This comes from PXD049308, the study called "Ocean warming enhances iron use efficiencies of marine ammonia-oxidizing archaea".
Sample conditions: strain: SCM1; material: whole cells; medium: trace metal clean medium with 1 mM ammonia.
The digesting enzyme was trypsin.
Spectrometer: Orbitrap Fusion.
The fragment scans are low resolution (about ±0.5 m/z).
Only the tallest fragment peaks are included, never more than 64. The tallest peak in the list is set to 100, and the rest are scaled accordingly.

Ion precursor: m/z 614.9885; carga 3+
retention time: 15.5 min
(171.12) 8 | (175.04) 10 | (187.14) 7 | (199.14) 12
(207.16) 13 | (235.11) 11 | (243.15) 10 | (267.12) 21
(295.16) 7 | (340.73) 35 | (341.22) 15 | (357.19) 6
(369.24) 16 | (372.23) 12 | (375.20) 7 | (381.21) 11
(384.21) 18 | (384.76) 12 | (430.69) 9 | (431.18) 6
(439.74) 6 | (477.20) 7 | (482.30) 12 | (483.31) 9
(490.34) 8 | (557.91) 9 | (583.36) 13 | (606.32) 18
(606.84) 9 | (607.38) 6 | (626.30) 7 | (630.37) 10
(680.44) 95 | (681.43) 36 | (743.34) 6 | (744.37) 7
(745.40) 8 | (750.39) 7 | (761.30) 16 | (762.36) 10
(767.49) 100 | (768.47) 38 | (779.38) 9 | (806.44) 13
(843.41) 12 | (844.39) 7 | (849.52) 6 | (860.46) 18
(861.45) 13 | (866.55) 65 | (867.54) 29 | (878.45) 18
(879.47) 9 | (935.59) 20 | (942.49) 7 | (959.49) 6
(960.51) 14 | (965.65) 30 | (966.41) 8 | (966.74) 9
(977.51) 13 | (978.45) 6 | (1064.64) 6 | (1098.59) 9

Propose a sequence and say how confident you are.
1. FSNQNTSVVVSPTIGHR (0.99)

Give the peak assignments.
369.24  y3
482.30  y4
583.36  y5
680.44  y6
340.73  y6(2+)
767.49  y7
384.21  y7(2+)
866.55  y8
965.65  y9
1064.64  y10
235.11  b2
477.20  b4
779.38  b7
878.45  b8
439.74  b8(2+)
977.51  b9
295.16  y2-NH3
750.39  y7-NH3
849.52  y8-NH3
761.30  b7-H2O
860.46  b8-H2O
430.69  b8-H2O(2+)
959.49  b9-H2O
960.51  b9-NH3
207.16  a2
175.04  y1 or b3(2+)
768.47  y7 iso1
867.54  y8 iso1
879.47  b8 iso1
978.45  b9 iso1

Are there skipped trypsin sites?
Missed sites: 0.

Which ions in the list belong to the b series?
b2, b4, b7, b8 and b9.